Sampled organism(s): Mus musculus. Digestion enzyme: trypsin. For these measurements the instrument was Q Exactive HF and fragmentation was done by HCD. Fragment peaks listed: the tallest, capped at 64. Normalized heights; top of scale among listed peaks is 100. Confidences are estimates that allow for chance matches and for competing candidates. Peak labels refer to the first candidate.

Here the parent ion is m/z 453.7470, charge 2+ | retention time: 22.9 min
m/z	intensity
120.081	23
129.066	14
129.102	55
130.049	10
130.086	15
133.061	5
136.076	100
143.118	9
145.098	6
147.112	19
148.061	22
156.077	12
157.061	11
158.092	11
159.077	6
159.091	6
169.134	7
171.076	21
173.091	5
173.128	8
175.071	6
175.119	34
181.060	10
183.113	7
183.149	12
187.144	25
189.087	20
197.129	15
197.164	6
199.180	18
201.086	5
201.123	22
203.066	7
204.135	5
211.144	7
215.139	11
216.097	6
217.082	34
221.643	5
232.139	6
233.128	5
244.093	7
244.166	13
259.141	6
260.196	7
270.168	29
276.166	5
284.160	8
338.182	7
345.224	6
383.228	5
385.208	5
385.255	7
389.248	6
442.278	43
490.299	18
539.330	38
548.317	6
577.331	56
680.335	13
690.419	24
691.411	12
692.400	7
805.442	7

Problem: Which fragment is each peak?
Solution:
y1	175.119
y2	276.166
y3	389.248
y4	490.299
y5	577.331
y6	690.419
y7	805.442
b2	217.082
y1-NH3	158.092
y2-NH3	259.141
a2	189.087

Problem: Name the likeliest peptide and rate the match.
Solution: TDISTLTR (confident)